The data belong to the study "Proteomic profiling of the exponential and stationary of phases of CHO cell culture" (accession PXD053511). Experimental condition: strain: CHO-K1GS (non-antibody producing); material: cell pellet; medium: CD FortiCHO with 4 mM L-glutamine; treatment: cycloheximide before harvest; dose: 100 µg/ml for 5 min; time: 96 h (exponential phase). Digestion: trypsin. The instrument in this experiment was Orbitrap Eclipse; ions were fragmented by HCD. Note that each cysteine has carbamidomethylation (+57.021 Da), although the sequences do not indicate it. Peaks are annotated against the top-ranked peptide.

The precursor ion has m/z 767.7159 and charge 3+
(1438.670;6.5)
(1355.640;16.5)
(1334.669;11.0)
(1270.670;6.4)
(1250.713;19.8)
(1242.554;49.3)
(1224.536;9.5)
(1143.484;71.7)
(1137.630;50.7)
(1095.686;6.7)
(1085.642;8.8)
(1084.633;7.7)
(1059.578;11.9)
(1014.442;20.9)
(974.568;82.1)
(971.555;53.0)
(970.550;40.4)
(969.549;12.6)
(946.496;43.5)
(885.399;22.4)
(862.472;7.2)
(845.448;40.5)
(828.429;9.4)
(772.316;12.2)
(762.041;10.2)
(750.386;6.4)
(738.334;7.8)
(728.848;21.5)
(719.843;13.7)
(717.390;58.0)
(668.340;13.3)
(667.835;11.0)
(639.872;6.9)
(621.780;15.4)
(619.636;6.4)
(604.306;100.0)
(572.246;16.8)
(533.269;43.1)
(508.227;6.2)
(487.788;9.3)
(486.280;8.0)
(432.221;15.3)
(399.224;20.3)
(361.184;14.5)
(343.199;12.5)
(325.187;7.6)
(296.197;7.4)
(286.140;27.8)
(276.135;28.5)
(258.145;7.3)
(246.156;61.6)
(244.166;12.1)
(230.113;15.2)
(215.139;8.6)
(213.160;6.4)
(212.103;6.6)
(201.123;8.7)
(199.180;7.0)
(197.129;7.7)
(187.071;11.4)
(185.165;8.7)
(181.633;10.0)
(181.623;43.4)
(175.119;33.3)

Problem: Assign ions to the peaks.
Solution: 175.119 is y1; 185.165 is int. VL-28; 187.071 is int. AD; 197.129 is int. LT-18; 212.103 is int. TQ-18; 213.160 is int. VL; 215.139 is int. LT; 230.113 is int. TQ; 246.156 is y2; 325.187 is int. LTQ-18; 343.199 is int. LTQ; 361.184 is y3; 432.221 is y4; 533.269 is y5; 604.306 is y6; 717.390 is y7; 762.041 is precursor-17^3; 772.316 is b7; 828.429 is y8-17; 845.448 is y8; 885.399 is b8; 946.496 is y9; 1014.442 is b9; 1059.578 is y10; 1143.484 is b10; 1224.536 is b11-18; 1242.554 is b11; 1270.670 is y12-17; 1355.640 is b12; 1438.670 is b13-18

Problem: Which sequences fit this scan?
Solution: FPEDGPELEEVLTQLATADAR
ID confidence: confident

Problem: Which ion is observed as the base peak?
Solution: What appears at m/z 604.306 is y6, namely the last 6 residues (ATADAR), charge 1+.